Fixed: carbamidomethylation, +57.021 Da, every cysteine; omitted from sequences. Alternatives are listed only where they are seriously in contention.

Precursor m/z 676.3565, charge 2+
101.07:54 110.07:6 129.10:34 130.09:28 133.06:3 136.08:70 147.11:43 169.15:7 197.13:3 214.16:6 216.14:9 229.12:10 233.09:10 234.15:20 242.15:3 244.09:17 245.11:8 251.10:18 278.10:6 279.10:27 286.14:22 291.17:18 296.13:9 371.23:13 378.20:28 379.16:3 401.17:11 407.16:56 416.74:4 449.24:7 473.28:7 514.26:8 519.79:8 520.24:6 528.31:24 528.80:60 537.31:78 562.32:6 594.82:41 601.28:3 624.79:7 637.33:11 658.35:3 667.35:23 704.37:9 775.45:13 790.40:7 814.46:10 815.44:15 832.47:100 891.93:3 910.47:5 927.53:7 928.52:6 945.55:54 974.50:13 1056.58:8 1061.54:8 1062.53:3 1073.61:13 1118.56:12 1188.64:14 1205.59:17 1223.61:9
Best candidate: YDQLGGRLASGSK, almost certain
Formula: C57H94N18O20; Monoisotopic mass: 1350.6892 Da; Precursor error: +6.9 ppm; Protein's organism: Homo sapiens; Neutral mass: 1350.698 Da; Order not fixed by the main ion series: G6-R7
Assigned peaks:
| m/z | ion |
|---|---|
| 147.11 | y1+ |
| 234.15 | y2+ |
| 291.17 | y3+ |
| 378.20 | y4+ |
| 449.24 | y5+ |
| 562.32 | y6+ |
| 775.45 | y8+ |
| 832.47 | y9+ |
| 416.74 | y9++ |
| 945.55 | y10+ |
| 473.28 | y10++ |
| 1073.61 | y11+ |
| 537.31 | y11++ |
| 1188.64 | y12+ |
| 594.82 | y12++ |
| 279.10 | b2+ |
| 407.16 | b3+ |
| 520.24 | b4+ |
| 790.40 | b7+ |
| 974.50 | b9+ |
| 1061.54 | b10+ |
| 1118.56 | b11+ |
| 1205.59 | b12+ |
| 129.10 | y1-H2O+ |
| 130.09 | y1-NH3+ |
| 216.14 | y2-H2O+ |
| 814.46 | y9-H2O+ |
| 815.44 | y9-NH3+ |
| 928.52 | y10-NH3+ |
| 1056.58 | y11-NH3+ |
| 528.31 | y11-H2O++ |
| 528.80 | y11-NH3++ |
| 251.10 | a2+ |
| 379.16 | a3+ |
| 667.35 | precursor-H2O++ |
| 214.16 | QL-CO internal |
| 242.15 | QL internal |
| 244.09 | DQ internal |
| 101.07 | imm(Q) |
| 136.08 | imm(Y) |

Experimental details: The material is from Homo sapiens. Experimental condition: method: Q Exactive, LC-MS/MS. Enzyme: trypsin. Spectra were acquired by HCD fragmentation.